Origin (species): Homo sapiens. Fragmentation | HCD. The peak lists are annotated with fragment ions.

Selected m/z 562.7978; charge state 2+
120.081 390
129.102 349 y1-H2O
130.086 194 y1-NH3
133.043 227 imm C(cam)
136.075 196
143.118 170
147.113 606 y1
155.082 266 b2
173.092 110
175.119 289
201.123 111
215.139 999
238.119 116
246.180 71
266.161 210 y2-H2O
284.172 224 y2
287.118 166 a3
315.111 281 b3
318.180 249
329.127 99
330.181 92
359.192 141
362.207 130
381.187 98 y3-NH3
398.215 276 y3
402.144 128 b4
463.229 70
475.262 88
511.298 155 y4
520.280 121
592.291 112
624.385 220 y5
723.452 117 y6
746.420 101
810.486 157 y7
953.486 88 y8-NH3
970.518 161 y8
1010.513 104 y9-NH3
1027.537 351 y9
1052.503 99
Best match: PGC(cam)SVLLNHK
Certainty: 0.99
Runners-up: none close
Elemental formula: C48H81N15O14S
Precursor mass error: +0.2 ppm
Bond coverage: 9 of 9
Species: Homo sapiens
Residues the ladder does not order: none